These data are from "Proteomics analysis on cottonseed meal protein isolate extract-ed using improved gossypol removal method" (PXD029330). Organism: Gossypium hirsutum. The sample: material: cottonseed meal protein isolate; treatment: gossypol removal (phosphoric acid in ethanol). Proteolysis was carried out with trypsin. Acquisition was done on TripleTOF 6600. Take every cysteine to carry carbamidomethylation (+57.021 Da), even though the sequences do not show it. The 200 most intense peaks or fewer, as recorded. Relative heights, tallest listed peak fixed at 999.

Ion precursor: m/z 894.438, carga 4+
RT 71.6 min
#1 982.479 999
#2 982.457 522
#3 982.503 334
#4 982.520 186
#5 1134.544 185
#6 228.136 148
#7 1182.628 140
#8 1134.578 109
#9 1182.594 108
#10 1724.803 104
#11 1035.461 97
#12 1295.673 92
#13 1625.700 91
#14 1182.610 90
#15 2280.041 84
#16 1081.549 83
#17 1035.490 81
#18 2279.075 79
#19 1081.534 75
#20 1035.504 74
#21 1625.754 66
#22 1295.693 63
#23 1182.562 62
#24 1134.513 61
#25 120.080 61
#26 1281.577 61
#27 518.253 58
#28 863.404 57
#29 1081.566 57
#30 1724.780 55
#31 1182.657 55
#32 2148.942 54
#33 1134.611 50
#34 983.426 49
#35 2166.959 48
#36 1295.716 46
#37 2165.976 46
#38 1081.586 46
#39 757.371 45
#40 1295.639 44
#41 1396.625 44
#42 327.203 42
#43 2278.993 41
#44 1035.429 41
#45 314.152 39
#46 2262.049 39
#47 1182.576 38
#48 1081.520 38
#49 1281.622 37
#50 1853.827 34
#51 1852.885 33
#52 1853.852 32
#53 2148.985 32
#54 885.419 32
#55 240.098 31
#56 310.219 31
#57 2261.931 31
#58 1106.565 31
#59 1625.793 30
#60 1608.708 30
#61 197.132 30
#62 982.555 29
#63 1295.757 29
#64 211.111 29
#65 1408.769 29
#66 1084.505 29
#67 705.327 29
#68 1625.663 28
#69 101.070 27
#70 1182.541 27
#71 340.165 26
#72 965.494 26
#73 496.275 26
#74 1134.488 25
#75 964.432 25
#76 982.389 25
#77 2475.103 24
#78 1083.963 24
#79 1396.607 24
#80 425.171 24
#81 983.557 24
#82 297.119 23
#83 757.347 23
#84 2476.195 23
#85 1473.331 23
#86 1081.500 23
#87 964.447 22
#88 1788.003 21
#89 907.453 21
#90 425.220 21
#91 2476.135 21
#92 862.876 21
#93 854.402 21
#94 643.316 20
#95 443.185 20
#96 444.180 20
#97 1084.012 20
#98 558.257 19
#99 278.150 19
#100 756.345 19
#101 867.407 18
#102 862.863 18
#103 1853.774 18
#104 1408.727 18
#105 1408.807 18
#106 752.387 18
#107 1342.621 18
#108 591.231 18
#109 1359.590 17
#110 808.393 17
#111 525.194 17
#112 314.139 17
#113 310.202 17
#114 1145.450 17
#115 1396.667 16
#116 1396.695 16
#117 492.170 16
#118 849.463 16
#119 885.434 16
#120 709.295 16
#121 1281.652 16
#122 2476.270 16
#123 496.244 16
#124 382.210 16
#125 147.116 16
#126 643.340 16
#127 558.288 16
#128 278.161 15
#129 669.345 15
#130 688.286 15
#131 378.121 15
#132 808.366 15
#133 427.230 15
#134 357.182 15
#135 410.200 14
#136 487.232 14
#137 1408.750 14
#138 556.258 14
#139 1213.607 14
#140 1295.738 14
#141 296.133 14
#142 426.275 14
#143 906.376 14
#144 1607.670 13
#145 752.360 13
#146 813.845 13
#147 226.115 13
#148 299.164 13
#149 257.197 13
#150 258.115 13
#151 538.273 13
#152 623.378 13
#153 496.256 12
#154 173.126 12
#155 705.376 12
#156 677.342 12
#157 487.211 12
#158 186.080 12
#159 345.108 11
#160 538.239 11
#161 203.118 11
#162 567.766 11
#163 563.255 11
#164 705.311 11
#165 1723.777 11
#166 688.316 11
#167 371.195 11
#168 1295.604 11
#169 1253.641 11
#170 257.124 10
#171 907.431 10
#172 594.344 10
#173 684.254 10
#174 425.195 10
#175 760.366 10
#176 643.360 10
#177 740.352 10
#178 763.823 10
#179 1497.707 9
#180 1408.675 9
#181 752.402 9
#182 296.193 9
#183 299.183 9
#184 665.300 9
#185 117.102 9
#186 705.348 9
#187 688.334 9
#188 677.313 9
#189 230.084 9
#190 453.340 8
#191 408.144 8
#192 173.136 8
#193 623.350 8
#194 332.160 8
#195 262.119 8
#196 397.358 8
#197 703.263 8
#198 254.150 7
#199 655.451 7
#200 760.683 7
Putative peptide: VQVVNHN[Deamidated]GDAVFDDNVEQGQLLTVPQNFAFMK
Match probability: 0.80
Not ruled out: VQVVN[Deamidated]HNGDAVFDDNVEQGQLLTVPQNFAFMK 0.15
Too few site-determining ions to place the modification firmly.
Measured neutral mass: 3573.723 Da
Peak annotations for the leading candidate: 101.070 (imm(Q)); 120.080 (imm(F)); 211.111 (b2-NH3); 228.136 (b2); 262.119 (NF internal); 278.150 (y2); 327.203 (b3); 425.220 (y3); 426.275 (b4); 427.230 (QGQL internal); 443.185 (EQGQ internal); 487.232 (PQNF internal); 492.170 (FDDN internal); 496.256 (y4); 518.253 (b10^2+); 643.316 (y5); 740.352 (y6-NH3); 756.345 (b14^2+); 757.371 (y6); 885.419 (y7); 964.447 (b9); 982.457 (b18-H2O^2+); 982.479 (y8); 1035.490 (b10); 1081.534 (y19-NH3^2+); 1081.549 (y9); 1134.544 (b11); 1182.594 (y10); 1281.622 (b12); 1295.673 (y11); 1396.625 (b13); 1408.769 (y12); 1608.708 (b15-NH3); 1625.700 (b15); 1724.780 (b16); 1853.827 (b17); 2148.942 (b20-H2O); 2262.049 (b21-H2O); 2280.041 (b21); 2476.195 (b23-H2O)